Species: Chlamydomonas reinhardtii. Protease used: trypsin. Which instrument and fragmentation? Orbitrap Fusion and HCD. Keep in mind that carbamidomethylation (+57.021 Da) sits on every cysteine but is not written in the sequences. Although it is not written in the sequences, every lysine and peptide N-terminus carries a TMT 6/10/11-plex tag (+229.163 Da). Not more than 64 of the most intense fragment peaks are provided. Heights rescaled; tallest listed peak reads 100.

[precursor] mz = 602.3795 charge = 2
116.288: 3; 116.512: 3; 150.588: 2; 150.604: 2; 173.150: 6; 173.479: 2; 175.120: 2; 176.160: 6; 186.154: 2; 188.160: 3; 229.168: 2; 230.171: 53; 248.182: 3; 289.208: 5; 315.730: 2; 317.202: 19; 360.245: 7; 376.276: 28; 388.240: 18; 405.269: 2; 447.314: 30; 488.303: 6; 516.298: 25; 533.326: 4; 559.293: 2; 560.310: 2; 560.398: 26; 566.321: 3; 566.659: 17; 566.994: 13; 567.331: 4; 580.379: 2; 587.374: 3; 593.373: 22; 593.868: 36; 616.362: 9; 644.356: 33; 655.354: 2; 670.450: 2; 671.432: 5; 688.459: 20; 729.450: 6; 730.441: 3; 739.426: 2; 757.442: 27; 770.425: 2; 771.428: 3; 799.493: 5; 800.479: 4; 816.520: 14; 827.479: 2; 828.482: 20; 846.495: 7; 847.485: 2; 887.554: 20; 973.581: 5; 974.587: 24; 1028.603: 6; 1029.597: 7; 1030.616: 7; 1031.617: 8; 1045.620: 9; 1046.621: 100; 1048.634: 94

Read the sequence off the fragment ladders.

From precursor m/z 602.3795 and charge 2+, the neutral mass comes to 1202.744 Da.

y ladder (C-terminus first), start = water + proton (19.018):
y1 376.276: +357.258 = K(+229.16)
y2 447.314: +71.038 = A
y3 560.398: +113.084 = L/I
y4 688.459: +128.061 = Q
y5 816.520: +128.061 = Q
y6 887.554: +71.034 = A
Intact peptide (MH+) less the final y ion: 316.20 = S with the terminal +229.16

b series, N-terminal end first, starting from the mass of a proton (1.007):
b1 317.202: +316.195 = S with the terminal +229.16
b2 388.240: +71.038 = A
b3 516.298: +128.058 = Q
b4 644.356: +128.058 = Q
b5 757.442: +113.086 = L/I
b6 828.482: +71.040 = A
End of the b ladder to MH+ - H2O: 357.26 = K(+229.16)

It matches SAQQLAK, which is 1202.739 Da by calculation. The mass differences alone cannot distinguish L from I.

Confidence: 99%
Ion assignments:
whole tag	230.171
a1	289.208
b1	317.202
a2	360.245
y1	376.276
b2	388.240
y2	447.314
a3	488.303
b3	516.298
y3	560.398
precursor-H2O++	593.373
precursor-NH3++	593.868
a4	616.362
b4	644.356
y4-H2O	670.450
y4-NH3	671.432
y4	688.459
a5	729.450
b5-H2O	739.426
b5	757.442
y5-NH3	799.493
a6	800.479
y5	816.520
b6	828.482
y6	887.554